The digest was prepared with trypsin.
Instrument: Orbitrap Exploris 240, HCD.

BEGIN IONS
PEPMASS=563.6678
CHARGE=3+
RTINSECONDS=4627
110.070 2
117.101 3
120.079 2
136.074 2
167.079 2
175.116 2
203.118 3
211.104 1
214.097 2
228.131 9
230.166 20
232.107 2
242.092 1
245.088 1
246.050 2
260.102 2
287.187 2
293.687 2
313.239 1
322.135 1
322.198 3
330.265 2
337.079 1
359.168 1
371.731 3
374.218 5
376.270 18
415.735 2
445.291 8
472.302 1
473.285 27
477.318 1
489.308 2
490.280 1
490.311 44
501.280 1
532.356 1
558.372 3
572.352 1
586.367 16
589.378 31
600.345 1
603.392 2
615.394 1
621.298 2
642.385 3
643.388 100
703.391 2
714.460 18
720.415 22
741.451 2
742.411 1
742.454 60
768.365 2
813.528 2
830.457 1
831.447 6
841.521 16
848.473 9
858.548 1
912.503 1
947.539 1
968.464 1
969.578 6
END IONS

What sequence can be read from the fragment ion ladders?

The precursor, m/z 563.6678 with charge state 3+, has neutral mass 1687.982 Da.

We read the y series from the C-terminus, starting from water plus a proton (19.018):
y1 376.270: +357.252 = K(+229.16)
y2 490.311: +114.041 = N
y3 589.378: +99.067 = V
y4 720.415: +131.037 = M
y5 848.473: +128.058 = Q
y6 947.539: +99.066 = V
Last y ion to MH+: 741.45 = a gap that this step does not resolve

b ladder from the N-terminus, baseline proton = 1.007:
b1 287.187: +286.180 = G with the terminal +229.16
b2 374.218: +87.031 = S
b3 473.285: +99.067 = V
b4 586.367: +113.082 = L/I
b5 643.388: +57.021 = G
b6 742.454: +99.066 = V
b7 841.521: +99.067 = V
b8 969.578: +128.057 = Q

The spectrum is assigned to (+229.16)-GSVIGVVQMVNK(+229.16), calculated mass 1688.006 Da. Telling L from I takes more than these masses.

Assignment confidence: almost certain
Matched peaks: VQ internal = 228.131, whole tag = 230.166, QM-CO internal = 232.107, QM internal = 260.102, b1 = 287.187, VQM internal = 359.168, b2 = 374.218, y1 = 376.270, a3 = 445.291, y2-H2O = 472.302, b3 = 473.285, y2 = 490.311, a4 = 558.372, y3-NH3 = 572.352, b4 = 586.367, y3 = 589.378, y9-NH3^2+ = 600.345, a5 = 615.394, b5 = 643.388, y4-NH3 = 703.391, a6 = 714.460, y4 = 720.415, b6 = 742.454, a7 = 813.528, y5-NH3 = 831.447, b7 = 841.521, y5 = 848.473, y6 = 947.539, b8 = 969.578